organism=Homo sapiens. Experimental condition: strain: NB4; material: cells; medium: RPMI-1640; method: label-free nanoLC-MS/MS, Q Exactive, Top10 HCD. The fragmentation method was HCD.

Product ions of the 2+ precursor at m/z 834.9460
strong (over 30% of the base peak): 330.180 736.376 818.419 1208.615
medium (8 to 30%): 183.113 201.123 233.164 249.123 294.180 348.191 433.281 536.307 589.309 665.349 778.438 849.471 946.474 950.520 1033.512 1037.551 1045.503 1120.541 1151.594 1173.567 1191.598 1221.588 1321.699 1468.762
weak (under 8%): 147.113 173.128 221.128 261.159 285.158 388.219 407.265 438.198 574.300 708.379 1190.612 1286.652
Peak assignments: y11 = 1208.615, b3-H2O = 330.180, int(FI-CO) = 233.164, y12 = 1321.699, y8 = 950.520, y9 = 1037.551, y10 = 1151.594, y5 = 665.349, b3 = 348.191, y7 = 849.471, b2-H2O = 183.113, y6 = 778.438, y11-NH3 = 1191.598, y4 = 536.307, b2 = 201.123, int(TF) = 249.123, y2 = 294.180, y13 = 1468.762, int(TF-CO) = 221.128, a2 = 173.128, y3 = 407.265, int(IGN) = 285.158, int(FI) = 261.159, y11-H2O = 1190.612, y1 = 147.113
Call: VTFIGNSTAIQ[Deamidated]ELFK (99%)
Chemical formula: C77H121N17O24; Neutral mass: 1667.877 Da; Residues whose order the peaks leave open: V1-T2